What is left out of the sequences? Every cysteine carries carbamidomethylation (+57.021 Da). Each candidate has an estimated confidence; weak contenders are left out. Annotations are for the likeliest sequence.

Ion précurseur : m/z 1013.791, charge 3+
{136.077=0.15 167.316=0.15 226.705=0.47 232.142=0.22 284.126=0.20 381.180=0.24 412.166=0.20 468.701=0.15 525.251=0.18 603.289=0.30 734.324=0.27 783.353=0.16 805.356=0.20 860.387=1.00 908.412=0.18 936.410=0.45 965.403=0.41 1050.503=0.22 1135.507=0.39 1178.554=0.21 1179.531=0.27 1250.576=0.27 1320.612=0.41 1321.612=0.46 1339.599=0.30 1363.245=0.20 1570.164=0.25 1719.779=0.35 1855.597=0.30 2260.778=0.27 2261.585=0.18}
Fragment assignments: 136.08 Y immonium, 232.14 y2, 284.13 int(GPE), 381.18 int(PGPE), 412.17 b6^2, 525.25 b8^2, 603.29 y6, 734.32 y7, 783.35 y15^2, 860.39 y17^2, 908.41 a7, 936.41 b7, 965.40 y9, 1135.51 y11, 1320.61 b11, 1321.61 b11 13C, 1339.60 y13, 1719.78 y17
Top candidate: HFQSYCLLEAAPGPEGFGLCAMANGEGR
Estimated probability: 90%
Molecular formula: C131H195N37O41S3 | Calculated monoisotopic mass: 3038.3473 Da | Bond coverage: 11 of 27 | Protein's organism: Homo sapiens

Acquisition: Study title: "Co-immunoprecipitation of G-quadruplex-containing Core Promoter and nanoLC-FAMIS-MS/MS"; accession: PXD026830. Derived from Homo sapiens. The sample: strain: HEK293T; material: nuclear extract; extract: pull-down with biotinylated G4-containing core promoter DNA; treatment: vehicle (DMSO). Proteolysis: trypsin. How were the spectra acquired? On Orbitrap Exploris 480, using HCD.